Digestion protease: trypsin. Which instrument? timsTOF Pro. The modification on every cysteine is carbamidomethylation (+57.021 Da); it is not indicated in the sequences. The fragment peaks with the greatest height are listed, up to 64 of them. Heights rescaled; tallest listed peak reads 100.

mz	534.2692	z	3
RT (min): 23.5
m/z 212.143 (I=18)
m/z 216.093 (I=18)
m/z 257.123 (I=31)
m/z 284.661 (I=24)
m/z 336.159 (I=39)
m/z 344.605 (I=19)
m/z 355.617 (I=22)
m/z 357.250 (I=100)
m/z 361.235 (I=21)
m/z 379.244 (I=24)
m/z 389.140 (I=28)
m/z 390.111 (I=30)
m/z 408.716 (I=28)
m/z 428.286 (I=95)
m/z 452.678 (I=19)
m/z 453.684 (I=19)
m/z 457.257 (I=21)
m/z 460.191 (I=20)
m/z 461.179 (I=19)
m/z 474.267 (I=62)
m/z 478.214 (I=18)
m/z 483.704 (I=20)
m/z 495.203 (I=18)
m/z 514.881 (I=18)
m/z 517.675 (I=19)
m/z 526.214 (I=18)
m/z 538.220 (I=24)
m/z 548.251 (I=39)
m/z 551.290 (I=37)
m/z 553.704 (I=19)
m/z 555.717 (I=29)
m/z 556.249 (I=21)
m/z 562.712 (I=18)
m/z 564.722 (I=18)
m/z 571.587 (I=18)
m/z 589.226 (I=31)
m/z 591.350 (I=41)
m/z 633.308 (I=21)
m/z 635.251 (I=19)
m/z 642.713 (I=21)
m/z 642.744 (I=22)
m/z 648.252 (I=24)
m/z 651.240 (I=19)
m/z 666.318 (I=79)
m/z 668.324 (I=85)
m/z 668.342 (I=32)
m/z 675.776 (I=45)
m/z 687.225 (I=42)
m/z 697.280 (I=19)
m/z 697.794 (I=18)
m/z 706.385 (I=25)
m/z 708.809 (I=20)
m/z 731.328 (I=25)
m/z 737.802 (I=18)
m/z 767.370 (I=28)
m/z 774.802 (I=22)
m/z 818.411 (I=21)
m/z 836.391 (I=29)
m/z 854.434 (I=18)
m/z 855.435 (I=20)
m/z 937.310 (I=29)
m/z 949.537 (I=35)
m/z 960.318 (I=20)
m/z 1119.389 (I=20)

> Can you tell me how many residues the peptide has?
14 residues in total.

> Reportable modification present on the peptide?
No, there is none to report.

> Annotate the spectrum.
357.250 y3 +PLK, 428.286 y4 +A, 591.350 y5 +Y, 668.324 y12²⁺, 379.244 b3 +KHL, 551.290 b5 +GD, 666.318 b6 +D, 767.370 b7 +T, 408.716 y7-H2O²⁺, 361.235 b3-H2O

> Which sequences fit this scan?
KHLGDDTQDYAPLK [0.99]

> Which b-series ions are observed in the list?
b3, b5, b6 and b7.

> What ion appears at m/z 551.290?
It is b5 at m/z 551.290: the first 5 residues (KHLGD), charge 1+.

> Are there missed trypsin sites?
The peptide has 1, after K1.